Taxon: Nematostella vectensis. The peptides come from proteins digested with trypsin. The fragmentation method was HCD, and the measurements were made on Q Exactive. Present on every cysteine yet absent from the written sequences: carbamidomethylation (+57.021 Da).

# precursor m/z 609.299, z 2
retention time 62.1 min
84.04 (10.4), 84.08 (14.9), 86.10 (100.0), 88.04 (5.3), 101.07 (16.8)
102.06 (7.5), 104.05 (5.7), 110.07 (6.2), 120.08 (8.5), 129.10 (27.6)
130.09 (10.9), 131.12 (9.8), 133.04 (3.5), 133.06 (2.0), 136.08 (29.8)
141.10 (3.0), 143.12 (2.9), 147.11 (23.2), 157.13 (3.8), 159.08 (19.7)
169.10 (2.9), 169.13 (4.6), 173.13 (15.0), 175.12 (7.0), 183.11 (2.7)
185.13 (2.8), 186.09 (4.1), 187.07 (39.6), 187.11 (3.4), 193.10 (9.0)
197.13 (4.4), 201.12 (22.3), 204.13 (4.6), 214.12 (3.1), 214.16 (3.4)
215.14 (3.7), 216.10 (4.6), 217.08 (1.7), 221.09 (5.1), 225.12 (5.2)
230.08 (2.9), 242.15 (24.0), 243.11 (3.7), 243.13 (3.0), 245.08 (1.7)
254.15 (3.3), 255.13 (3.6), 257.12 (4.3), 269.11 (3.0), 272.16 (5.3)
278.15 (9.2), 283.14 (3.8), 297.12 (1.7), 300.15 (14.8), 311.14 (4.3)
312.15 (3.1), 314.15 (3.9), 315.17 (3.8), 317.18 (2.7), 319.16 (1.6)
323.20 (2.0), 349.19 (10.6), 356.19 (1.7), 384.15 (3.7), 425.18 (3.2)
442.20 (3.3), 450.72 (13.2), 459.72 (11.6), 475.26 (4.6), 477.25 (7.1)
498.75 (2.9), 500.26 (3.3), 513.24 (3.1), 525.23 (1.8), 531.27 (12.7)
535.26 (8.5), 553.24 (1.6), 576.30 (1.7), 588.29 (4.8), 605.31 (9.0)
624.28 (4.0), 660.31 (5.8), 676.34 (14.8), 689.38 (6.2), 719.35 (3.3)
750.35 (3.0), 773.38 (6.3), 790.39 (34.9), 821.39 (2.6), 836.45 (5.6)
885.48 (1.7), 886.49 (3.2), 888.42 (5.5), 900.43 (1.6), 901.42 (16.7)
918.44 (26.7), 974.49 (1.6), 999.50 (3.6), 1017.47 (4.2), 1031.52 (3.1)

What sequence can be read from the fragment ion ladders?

With m/z 609.299 and charge 2+, the precursor has a neutral mass of 1216.583 Da.

Starting from water plus a proton (19.018), the y series reads from the C-terminus:
y1 147.11: +128.09 = K
y2 278.15: +131.04 = M
y3 349.19: +71.04 = A
y4 477.25: +128.06 = Q
y5 605.31: +128.06 = Q
y6 676.34: +71.03 = A
y7 790.39: +114.05 = N
y8 918.44: +128.05 = Q
y9 1031.52: +113.08 = L/I
How far from the last y ion to MH+? 186.07 = a gap consistent with W, or A + D, or E + G

The b-ion series, read from the N-terminus, with a start of 1.007 (one proton):
b(n) 187.07: +186.06 = a gap consistent with W, or A + D, or E + G
b(n) 300.15: +113.08 = L/I

Together the steps give <gap 186.06>LQNAQQAMK, with each open stretch written as its mass. Each L may be isoleucine.

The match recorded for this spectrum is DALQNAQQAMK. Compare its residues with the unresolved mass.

DA weighs 186.064, for the gap of 186.06.
Total: 1216.587 Da calculated, 1216.583 Da from the precursor.

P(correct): 99%
Peak assignments:
y1: 147.11
y2: 278.15
y3: 349.19
y4: 477.25
y5: 605.31
y6: 676.34
y7: 790.39
y8: 918.44
y8(2+): 459.72
y9: 1031.52
b2: 187.07
b3: 300.15
y1-H2O: 129.10
y1-NH3: 130.09
y8-NH3: 901.42
b5-NH3: 525.23
a1: 88.04
a2: 159.08
a3: 272.16
int(AL-CO): 157.13
int(AL): 185.13
int(NA): 186.09
int(LQ-CO): 214.16
int(LQ): 242.15
int(QN): 243.11
int(QQ): 257.12
int(QNA): 314.15
int(LQN): 356.19
int(QNAQ): 442.20
immonium Q-NH3: 84.04
immonium K-NH3: 84.08
immonium L/I: 86.10
immonium Q: 101.07
immonium M: 104.05